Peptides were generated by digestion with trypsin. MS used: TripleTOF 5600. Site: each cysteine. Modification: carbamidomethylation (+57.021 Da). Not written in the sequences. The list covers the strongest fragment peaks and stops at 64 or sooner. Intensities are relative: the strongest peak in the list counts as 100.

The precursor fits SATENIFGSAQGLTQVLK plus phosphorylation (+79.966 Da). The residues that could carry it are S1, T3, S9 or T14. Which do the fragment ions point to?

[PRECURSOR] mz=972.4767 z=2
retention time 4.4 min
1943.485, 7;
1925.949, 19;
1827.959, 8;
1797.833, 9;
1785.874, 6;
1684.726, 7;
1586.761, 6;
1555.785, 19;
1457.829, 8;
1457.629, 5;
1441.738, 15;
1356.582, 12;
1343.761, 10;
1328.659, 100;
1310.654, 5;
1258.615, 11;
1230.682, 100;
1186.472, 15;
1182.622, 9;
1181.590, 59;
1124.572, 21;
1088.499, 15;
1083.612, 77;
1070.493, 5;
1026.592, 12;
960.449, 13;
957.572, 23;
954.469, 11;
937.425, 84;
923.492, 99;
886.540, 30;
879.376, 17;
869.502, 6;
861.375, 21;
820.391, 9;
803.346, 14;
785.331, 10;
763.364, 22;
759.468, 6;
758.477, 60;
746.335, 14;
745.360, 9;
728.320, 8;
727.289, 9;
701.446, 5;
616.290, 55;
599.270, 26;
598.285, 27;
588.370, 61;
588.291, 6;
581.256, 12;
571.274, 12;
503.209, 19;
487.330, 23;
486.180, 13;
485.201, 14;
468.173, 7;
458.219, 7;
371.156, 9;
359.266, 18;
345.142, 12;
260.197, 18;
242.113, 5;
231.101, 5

The modification resides on S9; written in full, SATENIFGS(+79.97)AQGLTQVLK. What is seen for y(5) at 588.370, y(7) at 758.477 and y(8) at 886.540 fits S9 and does not fit T14. Fits S9, not T3: b(6) at 616.290, y(11) at 1181.590 and y(12) at 1328.659. Ion evidence (b(6) at 616.290, y(11) at 1181.590 and y(12) at 1328.659) fits S9, not S1.

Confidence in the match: 99%
Assigned peaks: 242.113 = b(3)-H2O; 260.197 = y(2); 345.142 = TEN internal; 359.266 = y(3); 371.156 = b(4)-H2O; 485.201 = b(5)-H2O; 486.180 = b(5)-NH3; 487.330 = y(4); 503.209 = b(5); 588.370 = y(5); 598.285 = b(6)-H2O; 599.270 = b(6)-NH3; 616.290 = b(6); 701.446 = y(6); 745.360 = b(7)-H2O; 746.335 = b(7)-NH3; 758.477 = y(7); 763.364 = b(7); 803.346 = b(8)-NH3; 820.391 = b(8); 869.502 = y(8)-NH3; 886.540 = y(8); 923.492 = precursor-H3PO4^2; 957.572 = y(9); 960.449 = b(10)-H3PO4; 1026.592 = y(10)-H3PO4; 1083.612 = y(11)-H3PO4; 1088.499 = b(11)-H3PO4; 1124.572 = y(10); 1181.590 = y(11); 1186.472 = b(11); 1230.682 = y(12)-H3PO4; 1258.615 = b(13)-H3PO4; 1310.654 = y(12)-H2O; 1328.659 = y(12); 1343.761 = y(13)-H3PO4; 1356.582 = b(13); 1441.738 = y(13); 1457.629 = b(14); 1555.785 = y(14); 1586.761 = b(16)-H3PO4; 1785.874 = y(16); 1797.833 = b(17)